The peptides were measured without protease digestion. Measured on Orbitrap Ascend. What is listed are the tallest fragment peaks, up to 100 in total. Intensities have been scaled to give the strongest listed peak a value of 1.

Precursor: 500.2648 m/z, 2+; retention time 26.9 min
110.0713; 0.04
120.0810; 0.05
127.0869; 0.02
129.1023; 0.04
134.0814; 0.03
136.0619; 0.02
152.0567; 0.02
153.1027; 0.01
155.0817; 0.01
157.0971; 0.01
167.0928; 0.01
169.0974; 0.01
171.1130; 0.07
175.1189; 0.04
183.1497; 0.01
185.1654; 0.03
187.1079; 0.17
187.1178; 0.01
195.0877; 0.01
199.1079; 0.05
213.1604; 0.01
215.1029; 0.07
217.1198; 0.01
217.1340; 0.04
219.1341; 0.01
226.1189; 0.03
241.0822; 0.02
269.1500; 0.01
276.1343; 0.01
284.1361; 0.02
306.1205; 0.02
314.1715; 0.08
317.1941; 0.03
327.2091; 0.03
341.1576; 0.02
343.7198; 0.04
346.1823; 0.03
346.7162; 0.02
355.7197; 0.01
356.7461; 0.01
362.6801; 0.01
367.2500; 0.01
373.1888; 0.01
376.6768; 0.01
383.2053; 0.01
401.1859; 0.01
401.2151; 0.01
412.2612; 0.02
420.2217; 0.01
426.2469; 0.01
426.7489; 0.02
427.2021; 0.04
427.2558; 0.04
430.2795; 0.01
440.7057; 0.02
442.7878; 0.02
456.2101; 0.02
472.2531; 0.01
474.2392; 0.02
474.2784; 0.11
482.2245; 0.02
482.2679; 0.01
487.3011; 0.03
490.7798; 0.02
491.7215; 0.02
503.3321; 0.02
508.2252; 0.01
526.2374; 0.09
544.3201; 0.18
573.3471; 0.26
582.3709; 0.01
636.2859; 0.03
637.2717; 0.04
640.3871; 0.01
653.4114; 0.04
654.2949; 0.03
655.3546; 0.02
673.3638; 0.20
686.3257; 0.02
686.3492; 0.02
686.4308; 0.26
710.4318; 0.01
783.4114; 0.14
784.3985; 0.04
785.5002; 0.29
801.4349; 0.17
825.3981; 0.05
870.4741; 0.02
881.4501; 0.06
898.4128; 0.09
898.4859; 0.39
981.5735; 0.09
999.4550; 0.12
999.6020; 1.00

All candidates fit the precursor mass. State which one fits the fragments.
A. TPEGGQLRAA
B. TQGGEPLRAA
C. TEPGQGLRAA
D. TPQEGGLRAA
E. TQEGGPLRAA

Answer: D

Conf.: high, 99%
Marked peaks: y3 317.1941, y4 430.2795, y5 487.3011, y6 544.3201, y7 673.3638, y8 801.4349, y8(2+) 401.2151, y9 898.4859, b2 199.1079, b4 456.2101, b8(2+) 420.2217, y7-H2O 655.3546, y8-H2O 783.4114, y8-NH3 784.3985, y9-NH3 881.4501, a2 171.1130
Probably co-isolated: DVVIVKNGR (2+, m/z 500.30): y1 175.1189, b2 215.1029, b3 314.1715, y3 346.1823, b4 427.2558, y4 474.2784, y5 573.3471, y6 686.4308, y7 785.5002